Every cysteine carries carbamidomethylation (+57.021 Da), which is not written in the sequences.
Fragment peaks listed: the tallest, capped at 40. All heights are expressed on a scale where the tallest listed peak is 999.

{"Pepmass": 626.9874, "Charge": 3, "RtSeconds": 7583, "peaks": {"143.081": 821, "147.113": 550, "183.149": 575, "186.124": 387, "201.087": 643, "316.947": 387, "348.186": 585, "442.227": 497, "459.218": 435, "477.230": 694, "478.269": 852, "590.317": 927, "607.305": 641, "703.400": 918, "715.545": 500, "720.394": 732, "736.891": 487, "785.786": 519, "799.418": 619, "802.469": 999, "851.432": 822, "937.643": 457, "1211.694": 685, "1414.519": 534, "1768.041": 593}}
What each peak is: 147.113 y1+ | 478.269 y4+ | 607.305 y5+ | 720.394 y6+ | 851.432 y7+ | 799.418 b8+
Proposed peptide: AGKPITCATQMLESMIK
Estimated confidence: 90%
Elemental formula: C79H139N21O25S3
Precursor error: -0.5 ppm
Intensity explained: 27%
Backbone bonds with an ion: 6 of 16
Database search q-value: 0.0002
Precursor neutral mass: 1877.940 Da
Order not shown by the fragments: A1-A8, T9-Q10, S14-I16

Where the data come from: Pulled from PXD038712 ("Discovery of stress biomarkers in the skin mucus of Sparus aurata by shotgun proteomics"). Source organism: Sparus aurata. Sample details: material: skin mucus; treatment: hypoxia. The sample was digested using trypsin. The mass spectrometer was Q Exactive.